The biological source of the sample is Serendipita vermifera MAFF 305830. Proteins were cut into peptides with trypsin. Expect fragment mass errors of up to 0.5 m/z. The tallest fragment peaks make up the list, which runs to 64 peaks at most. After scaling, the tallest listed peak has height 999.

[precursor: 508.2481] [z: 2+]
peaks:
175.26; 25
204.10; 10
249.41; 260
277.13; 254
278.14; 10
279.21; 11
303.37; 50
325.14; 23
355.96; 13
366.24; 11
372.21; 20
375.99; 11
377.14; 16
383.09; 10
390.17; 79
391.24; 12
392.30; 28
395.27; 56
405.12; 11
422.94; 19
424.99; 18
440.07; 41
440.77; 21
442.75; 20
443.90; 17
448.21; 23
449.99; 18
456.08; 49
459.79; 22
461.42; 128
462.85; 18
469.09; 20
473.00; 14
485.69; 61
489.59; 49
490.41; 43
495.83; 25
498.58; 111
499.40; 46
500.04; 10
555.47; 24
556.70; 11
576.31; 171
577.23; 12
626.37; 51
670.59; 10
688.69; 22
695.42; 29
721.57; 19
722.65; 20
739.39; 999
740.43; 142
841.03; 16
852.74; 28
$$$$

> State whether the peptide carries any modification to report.
No, there is none to report.

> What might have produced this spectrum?
YLYDASGAR
Match confidence: 99%
Also possible: none

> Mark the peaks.
175.26 -> y1, 249.41 -> a2, 277.13 -> b2, 303.37 -> y3, 372.21 -> y4-18, 390.17 -> y4, 391.24 -> y4 isotope, 461.42 -> y5, 555.47 -> b4, 576.31 -> y6, 577.23 -> y6 isotope, 626.37 -> b5, 695.42 -> b6-18, 739.39 -> y7, 740.43 -> y7 isotope